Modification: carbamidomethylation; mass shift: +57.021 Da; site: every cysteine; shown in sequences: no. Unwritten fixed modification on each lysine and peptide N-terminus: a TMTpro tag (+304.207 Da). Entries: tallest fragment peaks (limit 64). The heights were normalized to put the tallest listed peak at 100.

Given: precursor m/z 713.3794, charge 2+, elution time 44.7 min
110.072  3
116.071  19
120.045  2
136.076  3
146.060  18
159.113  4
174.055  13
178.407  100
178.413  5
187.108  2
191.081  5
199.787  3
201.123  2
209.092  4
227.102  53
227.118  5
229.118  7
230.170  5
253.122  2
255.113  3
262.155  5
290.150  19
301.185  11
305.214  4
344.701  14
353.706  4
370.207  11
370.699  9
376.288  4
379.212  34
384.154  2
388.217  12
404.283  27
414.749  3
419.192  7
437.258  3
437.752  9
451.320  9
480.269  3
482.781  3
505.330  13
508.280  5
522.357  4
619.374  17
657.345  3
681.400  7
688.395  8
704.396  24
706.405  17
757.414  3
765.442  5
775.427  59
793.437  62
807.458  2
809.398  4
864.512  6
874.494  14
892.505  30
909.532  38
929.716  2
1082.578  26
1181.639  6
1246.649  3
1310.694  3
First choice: VTNSSVW[+3.9949]VEP
How sure: 0.90
Formula: C57[13C]7H101N13[15N]2O21
Precursor mass error: -2.1 ppm
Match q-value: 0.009
Residues the ladder does not order: none
Marked peaks: 116.071 y1; 159.113 int(SV-CO); 187.108 int(SV); 201.123 int(VE-CO); 227.102 y2-H2O; 229.118 int(VE); 262.155 int(VW[+3.9949]-CO); 290.150 int(VW[+3.9949]); 305.214 cleaved tag; 376.288 a1; 404.283 b1; 419.192 int(W[+3.9949]VE); 505.330 b2; 619.374 b3; 688.395 b4-H2O; 706.405 b4; 765.442 a5; 775.427 b5-H2O; 793.437 b5; 864.512 a6; 874.494 b6-H2O; 892.505 b6; 1082.578 b7; 1181.639 b8; 1310.694 b9

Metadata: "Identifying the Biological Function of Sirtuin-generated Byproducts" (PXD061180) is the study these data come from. Origin (species): Homo sapiens. The sample: strain: HCT116; material: cell lysate; extract: soluble fraction after 48-58 °C heat gradient; multiplexed treatments: water control, O-acetyl-ADP-ribose, ADP-ribose, nicotinamide, NAD, AMP (1 mM each). Cleaved with trypsin. For these measurements the instrument was Orbitrap Fusion Lumos and fragmentation was done by HCD.